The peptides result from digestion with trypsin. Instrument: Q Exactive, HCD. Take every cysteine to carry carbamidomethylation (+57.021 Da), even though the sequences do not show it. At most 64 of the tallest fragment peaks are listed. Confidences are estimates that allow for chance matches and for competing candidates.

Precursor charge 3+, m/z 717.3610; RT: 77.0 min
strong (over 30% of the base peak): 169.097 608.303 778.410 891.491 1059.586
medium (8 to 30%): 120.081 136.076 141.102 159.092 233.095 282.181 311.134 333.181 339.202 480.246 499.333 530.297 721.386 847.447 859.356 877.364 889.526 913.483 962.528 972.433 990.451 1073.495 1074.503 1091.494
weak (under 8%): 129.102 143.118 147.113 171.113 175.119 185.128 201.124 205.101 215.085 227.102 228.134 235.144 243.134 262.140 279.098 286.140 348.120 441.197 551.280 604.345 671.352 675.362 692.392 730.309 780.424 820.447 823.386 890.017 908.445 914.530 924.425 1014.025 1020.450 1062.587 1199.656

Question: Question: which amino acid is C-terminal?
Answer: K = lysine.

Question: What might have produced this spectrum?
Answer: MTLEDGTELTPALGIGAFADK
Estimated confidence: 0.99

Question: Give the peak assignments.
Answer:
120.08	Imm-F
129.10	y1-H2O
141.10	int PA-CO
143.12	int LG-CO
147.11	y1
169.10	int PA
171.11	int LG
185.13	int AL
205.10	a2
215.09	b2-H2O
228.13	int GIG
233.10	b2
243.13	int LE
262.14	y2
282.18	int PAL
333.18	y3
339.20	int PALG
480.25	y4
530.30	y11 2+
551.28	y5
608.30	y6
721.39	y7
730.31	b7-H2O
778.41	y8
859.36	b8-H2O
877.36	b8
891.49	y9
962.53	y10
972.43	b9-H2O
990.45	b9
1059.59	y11
1073.50	b10-H2O
1091.49	b10

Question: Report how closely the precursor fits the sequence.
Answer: theoretical_mz=717.3610; error=-0.1 ppm.

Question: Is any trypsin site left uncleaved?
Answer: Missed cleavages: none.